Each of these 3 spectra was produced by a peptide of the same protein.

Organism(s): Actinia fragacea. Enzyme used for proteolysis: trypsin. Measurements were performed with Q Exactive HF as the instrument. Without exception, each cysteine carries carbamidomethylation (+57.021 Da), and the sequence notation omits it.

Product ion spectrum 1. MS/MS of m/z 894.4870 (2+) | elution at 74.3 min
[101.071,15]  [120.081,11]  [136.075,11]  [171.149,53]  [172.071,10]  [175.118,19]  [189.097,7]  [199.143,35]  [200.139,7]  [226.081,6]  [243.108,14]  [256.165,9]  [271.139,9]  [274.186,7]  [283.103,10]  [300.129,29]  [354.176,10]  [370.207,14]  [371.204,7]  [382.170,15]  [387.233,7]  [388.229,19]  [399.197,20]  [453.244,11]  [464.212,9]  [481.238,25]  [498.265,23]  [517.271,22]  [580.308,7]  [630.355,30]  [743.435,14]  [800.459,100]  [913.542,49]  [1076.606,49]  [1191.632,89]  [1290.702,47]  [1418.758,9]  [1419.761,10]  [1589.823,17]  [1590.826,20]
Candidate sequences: {"VVGNQVDYLGLLENVR": "very high"}
Peak assignments:
[101.071,15](imm(Q))  [120.081,11](n/a)  [136.075,11](imm(Y))  [171.149,53](a2)  [172.071,10](int. GN)  [175.118,19](y1)  [189.097,7](n/a)  [199.143,35](b2)  [200.139,7](n/a)  [226.081,6](n/a)  [243.108,14](int. NQ)  [256.165,9](b3)  [271.139,9](int. VGN)  [274.186,7](y2)  [283.103,10](n/a)  [300.129,29](int. GNQ)  [354.176,10](n/a)  [370.207,14](b4)  [371.204,7](y3-NH3)  [382.170,15](n/a)  [387.233,7](n/a)  [388.229,19](y3)  [399.197,20](int. VGNQ)  [453.244,11](n/a)  [464.212,9](n/a)  [481.238,25](b5-NH3)  [498.265,23](b5)  [517.271,22](y4)  [580.308,7](b6-NH3)  [630.355,30](y5)  [743.435,14](y6)  [800.459,100](y7)  [913.542,49](y8)  [1076.606,49](y9)  [1191.632,89](y10)  [1290.702,47](y11)  [1418.758,9](y12)  [1419.761,10](y12 13C)  [1589.823,17](y14)  [1590.826,20](y14 13C)

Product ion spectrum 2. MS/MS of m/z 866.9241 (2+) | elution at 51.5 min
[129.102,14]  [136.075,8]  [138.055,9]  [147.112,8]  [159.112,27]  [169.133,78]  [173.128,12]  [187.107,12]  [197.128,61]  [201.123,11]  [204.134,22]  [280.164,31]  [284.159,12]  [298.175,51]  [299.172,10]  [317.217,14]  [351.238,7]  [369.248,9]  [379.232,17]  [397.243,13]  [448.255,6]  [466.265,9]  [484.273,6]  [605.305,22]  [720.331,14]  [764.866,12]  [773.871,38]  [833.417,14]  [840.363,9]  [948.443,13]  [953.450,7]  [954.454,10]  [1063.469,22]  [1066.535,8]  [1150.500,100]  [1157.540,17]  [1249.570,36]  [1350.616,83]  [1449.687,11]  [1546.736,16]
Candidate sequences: {"SVPVTVSDDLDCQLGK": "very high"}
Peak assignments:
[129.102,14](y1-H2O)  [136.075,8](n/a)  [138.055,9](n/a)  [147.112,8](y1)  [159.112,27](a2)  [169.133,78](int. VP-CO)  [173.128,12](int. VT-CO)  [187.107,12](b2)  [197.128,61](int. VP)  [201.123,11](int. VT)  [204.134,22](y2)  [280.164,31](int. PVT-H2O)  [284.159,12](b3)  [298.175,51](int. PVT)  [299.172,10](int. QLG)  [317.217,14](y3)  [351.238,7](n/a)  [369.248,9](n/a)  [379.232,17](n/a)  [397.243,13](int. VPVT)  [448.255,6](n/a)  [466.265,9](b5-H2O)  [484.273,6](b5)  [605.305,22](y5)  [720.331,14](y6)  [764.866,12](y14-H2O²⁺)  [773.871,38](y14²⁺)  [833.417,14](y7)  [840.363,9](n/a)  [948.443,13](y8)  [953.450,7](n/a)  [954.454,10](n/a)  [1063.469,22](y9)  [1066.535,8](n/a)  [1150.500,100](y10)  [1157.540,17](n/a)  [1249.570,36](y11)  [1350.616,83](y12)  [1449.687,11](y13)  [1546.736,16](y14)

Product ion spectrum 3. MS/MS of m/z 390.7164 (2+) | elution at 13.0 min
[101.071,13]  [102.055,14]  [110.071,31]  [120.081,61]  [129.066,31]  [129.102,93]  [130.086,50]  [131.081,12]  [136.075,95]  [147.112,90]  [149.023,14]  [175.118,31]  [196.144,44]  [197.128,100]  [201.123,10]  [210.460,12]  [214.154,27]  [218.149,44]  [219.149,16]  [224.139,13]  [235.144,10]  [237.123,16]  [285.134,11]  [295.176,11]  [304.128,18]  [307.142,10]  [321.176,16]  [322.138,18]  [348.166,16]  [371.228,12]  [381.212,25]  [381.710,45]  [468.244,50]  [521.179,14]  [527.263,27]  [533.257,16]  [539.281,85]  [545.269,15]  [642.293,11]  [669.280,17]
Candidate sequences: {"QIASYAK": "very high"}
Peak assignments:
[101.071,13](a1)  [102.055,14](n/a)  [110.071,31](n/a)  [120.081,61](n/a)  [129.066,31](n/a)  [129.102,93](y1-H2O)  [130.086,50](y1-NH3)  [131.081,12](n/a)  [136.075,95](imm(Y))  [147.112,90](y1)  [149.023,14](n/a)  [175.118,31](n/a)  [196.144,44](n/a)  [197.128,100](n/a)  [201.123,10](y2-NH3)  [210.460,12](n/a)  [214.154,27](a2)  [218.149,44](y2)  [219.149,16](n/a)  [224.139,13](b2-H2O)  [235.144,10](n/a)  [237.123,16](n/a)  [285.134,11](n/a)  [295.176,11](b3-H2O)  [304.128,18](int. ASY-H2O)  [307.142,10](n/a)  [321.176,16](n/a)  [322.138,18](int. ASY)  [348.166,16](n/a)  [371.228,12](n/a)  [381.212,25](y3)  [381.710,45](p-H2O²⁺)  [468.244,50](y4)  [521.179,14](n/a)  [527.263,27](n/a)  [533.257,16](n/a)  [539.281,85](y5)  [545.269,15](b5-H2O)  [642.293,11](n/a)  [669.280,17](n/a)

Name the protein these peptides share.
Unconventional myosin-Id-like (LOC116307808, A0A6P8J2Y0, Actinia tenebrosa).

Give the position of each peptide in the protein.
VVGNQVDYLGLLENVR (605-620), QIASYAK (770-776), SVPVTVSDDLDCQLGK (950-965).

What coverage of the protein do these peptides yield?
The peptides cover 39 of the 1005 residues, i.e. 4%.